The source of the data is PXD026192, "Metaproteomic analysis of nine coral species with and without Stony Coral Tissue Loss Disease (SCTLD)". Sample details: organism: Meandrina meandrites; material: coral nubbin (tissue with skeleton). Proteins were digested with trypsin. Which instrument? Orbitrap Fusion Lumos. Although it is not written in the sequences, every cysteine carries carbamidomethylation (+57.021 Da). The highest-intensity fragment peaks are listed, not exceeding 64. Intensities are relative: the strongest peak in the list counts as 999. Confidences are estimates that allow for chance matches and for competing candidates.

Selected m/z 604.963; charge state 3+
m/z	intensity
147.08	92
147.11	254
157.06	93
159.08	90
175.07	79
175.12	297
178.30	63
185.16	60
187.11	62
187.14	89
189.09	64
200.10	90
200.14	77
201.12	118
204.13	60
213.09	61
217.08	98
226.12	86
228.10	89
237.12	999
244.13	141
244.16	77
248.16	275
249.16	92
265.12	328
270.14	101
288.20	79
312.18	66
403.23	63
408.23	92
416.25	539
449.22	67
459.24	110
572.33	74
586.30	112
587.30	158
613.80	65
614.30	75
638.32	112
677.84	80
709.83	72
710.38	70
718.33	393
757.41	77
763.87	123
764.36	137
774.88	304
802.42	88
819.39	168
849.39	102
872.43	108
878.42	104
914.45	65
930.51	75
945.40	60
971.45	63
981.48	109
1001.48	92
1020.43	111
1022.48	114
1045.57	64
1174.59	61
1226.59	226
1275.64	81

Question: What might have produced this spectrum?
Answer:
* TYICTEDKGESIPTAK [0.99]

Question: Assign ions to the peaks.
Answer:
* 147.11 = y1+
* 189.09 = internal ES-CO
* 200.14 = y2-H2O+
* 201.12 = y2-NH3+
* 217.08 = internal ES
* 237.12 = a2+
* 244.13 = internal DK
* 265.12 = b2+
* 270.14 = internal PTA
* 416.25 = y4+
* 638.32 = y12++
* 709.83 = y13-NH3++
* 718.33 = y13++
* 774.88 = y14++
* 802.42 = y8+
* 930.51 = y9+
* 1045.57 = y10+
* 1174.59 = y11+
* 1275.64 = y12+

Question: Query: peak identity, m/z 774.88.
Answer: The annotation at m/z 774.88 is y14++, which stands for the last 14 residues (ICTEDKGESIPTAK), charge 2+.